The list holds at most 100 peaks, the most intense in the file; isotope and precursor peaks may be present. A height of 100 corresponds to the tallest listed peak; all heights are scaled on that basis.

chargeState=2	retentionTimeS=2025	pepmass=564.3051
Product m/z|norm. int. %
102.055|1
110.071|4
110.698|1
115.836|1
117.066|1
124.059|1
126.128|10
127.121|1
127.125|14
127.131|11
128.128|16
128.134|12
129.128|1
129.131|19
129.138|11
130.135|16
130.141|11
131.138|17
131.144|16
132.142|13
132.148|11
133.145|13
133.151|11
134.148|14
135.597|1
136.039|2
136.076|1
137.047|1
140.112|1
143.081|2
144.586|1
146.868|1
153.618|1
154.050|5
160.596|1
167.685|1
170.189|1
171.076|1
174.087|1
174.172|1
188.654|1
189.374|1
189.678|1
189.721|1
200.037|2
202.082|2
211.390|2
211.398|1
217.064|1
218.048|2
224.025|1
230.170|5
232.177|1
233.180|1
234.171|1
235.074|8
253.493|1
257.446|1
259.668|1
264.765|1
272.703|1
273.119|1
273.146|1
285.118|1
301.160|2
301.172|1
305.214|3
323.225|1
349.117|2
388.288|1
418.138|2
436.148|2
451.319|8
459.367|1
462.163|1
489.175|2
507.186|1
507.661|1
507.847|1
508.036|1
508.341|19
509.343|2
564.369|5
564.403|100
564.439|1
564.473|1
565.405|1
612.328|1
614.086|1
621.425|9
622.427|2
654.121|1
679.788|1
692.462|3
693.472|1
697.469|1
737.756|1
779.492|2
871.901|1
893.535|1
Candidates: {"SM(ox)NSALGK(tmtpro)": "99%"}
Mods: oxidation on M2 and a TMTpro tag on K8; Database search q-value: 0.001; Source protein: Aminoacyl tRNA synthase complex-interacting multifunctional protein 2 (AIMP2, Q13155); Position in protein: 258-265; Precursor neutral mass: 1126.596 Da; Order taken from the database: S1-M2
Ions assigned:
126.13  reporter ion
127.12  reporter ion
127.13  reporter ion
127.13  reporter ion
128.13  reporter ion
128.13  reporter ion
129.13  reporter ion
129.13  reporter ion
129.14  reporter ion
130.14  reporter ion
130.14  reporter ion
131.14  reporter ion
131.14  reporter ion
132.14  reporter ion
132.15  reporter ion
133.15  reporter ion
133.15  reporter ion
134.15  reporter ion
171.08  b2-CH4SO
174.09  int(NS-CO)
202.08  int(NS)
217.06  b2-H2O
235.07  b2
273.12  int(NSA)
285.12  b3-CH4SO
305.21  cleaved tag
349.12  b3
418.14  b4-H2O
436.15  b4
451.32  y1
489.18  b5-H2O
507.19  b5
508.34  y2
509.34  y2 isotope
621.43  y3
622.43  y3 isotope
692.46  y4
693.47  y4 isotope
779.49  y5
893.54  y6

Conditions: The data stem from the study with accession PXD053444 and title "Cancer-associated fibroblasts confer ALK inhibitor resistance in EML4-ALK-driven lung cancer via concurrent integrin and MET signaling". Sample origin: Homo sapiens. Urea lysis, reduction/alkylation, Lys-C digestion, TMTpro 16-plex labelling, pooling, high-pH reversed-phase fractionation into 24 concatenated fractions; nanoLC C18 120-min gradient, Q Exactive HF-X, top-20 DDA. Sample details: run type: fraction series; extract: whole proteome (no phospho-enrichment); tmt channels: vehicle (DMSO) or ALK inhibitor (AL1), monoculture or coculture with fibroblasts, 4 replicates each; fraction: 11. Fragment ions were generated by HCD.